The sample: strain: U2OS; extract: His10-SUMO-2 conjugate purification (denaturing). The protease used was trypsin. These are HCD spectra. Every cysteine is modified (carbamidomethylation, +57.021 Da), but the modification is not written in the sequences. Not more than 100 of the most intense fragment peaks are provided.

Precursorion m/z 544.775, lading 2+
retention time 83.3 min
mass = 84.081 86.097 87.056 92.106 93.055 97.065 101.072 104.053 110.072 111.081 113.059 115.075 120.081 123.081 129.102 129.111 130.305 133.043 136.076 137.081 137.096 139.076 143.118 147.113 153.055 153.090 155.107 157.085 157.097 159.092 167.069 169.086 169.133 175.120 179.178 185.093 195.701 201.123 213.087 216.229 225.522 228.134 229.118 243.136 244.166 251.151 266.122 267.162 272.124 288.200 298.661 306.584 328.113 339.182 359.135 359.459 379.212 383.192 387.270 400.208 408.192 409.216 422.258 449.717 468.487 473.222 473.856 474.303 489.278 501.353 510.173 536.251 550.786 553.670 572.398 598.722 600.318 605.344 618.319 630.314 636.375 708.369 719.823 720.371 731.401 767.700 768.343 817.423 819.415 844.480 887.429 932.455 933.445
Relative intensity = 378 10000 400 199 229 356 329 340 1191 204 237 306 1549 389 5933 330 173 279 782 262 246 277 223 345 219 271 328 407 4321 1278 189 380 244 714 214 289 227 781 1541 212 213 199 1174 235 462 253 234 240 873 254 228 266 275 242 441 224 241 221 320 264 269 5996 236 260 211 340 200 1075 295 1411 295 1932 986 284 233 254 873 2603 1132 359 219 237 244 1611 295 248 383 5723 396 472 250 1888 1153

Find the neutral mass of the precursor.
1087.535 Da, calculated as (m/z − 1.00728) × 2.

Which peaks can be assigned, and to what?
| m/z | ion |
|---|---|
| 175.120 | y1 +R |
| 288.200 | y2 +L |
| 387.270 | y3 +V |
| 474.303 | y4 +S |
| 605.344 | y5 +M |
| 720.371 | y6 +D |
| 817.423 | y7 +P |
| 409.216 | y7(2+) |
| 932.455 | y8 +D |
| 157.097 | b1 +[Carbamyl]-I |
| 272.124 | b2 +D |
| 400.208 | y7-H2O(2+) |
| 129.102 | a1 |
| 185.093 | int DP-CO |
| 213.087 | int DP |
| 328.113 | int DPD |
| 86.097 | immonium L/I |
| 104.053 | immonium M |

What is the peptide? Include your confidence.
[Carbamyl]-IDPDMSVLR
Confidence: confident

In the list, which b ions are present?
b1 and b2.

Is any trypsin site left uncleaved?
It has none.

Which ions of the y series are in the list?
y1, y2, y3, y4, y5, y6, y7 and y8.

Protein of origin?
Transcription initiation factor TFIID subunit 2 (TAF2, Q6P1X5), residues 630 to 638.